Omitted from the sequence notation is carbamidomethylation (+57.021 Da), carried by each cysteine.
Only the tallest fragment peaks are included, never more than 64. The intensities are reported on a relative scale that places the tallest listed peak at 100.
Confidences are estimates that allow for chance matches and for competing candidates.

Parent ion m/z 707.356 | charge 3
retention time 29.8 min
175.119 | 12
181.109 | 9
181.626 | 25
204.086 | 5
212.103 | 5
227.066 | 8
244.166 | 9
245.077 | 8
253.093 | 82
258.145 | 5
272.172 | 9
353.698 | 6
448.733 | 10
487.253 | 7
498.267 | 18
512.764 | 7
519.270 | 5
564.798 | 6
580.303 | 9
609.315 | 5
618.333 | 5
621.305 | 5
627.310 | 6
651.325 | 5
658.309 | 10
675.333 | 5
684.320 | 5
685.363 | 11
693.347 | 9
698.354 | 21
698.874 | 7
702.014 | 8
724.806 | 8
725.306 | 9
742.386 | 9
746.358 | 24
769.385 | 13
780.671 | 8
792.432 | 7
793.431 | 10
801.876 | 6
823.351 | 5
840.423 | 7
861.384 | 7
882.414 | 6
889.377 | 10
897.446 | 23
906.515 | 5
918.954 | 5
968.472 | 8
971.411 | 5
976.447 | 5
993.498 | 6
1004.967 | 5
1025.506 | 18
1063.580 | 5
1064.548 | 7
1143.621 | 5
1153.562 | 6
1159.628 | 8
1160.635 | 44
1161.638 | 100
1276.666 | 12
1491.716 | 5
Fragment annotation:
175.119 → y1+
272.172 → y2+
498.267 → y4+
627.310 → y5+
698.354 → y6+
769.385 → y7+
840.423 → y8+
897.446 → y9+
968.472 → y10+
1025.506 → y11+
1153.562 → y13+
685.363 → b7+
742.386 → b8+
448.733 → b10++
512.764 → b12++
212.103 → int GPG
Putative peptide: LRGDTAAGPGAGAGAGAAAEPEPR - high
Modified residues: none
Theoretical neutral mass: 2119.0406 Da
Bond coverage: 15 of 23
From protein: Nucleoredoxin (Nxn, A0A8C2M2Q5)
Protein positions: 60-83

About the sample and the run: Derived from Cricetulus griseus. The sample: strain: CHO-K1GS (non-antibody producing); material: cell pellet; medium: CD FortiCHO with 4 mM L-glutamine; treatment: cycloheximide before harvest; dose: 100 µg/ml for 5 min; time: 96 h (exponential phase). Enzymatic digestion was performed using trypsin. Setup: Orbitrap Eclipse, HCD.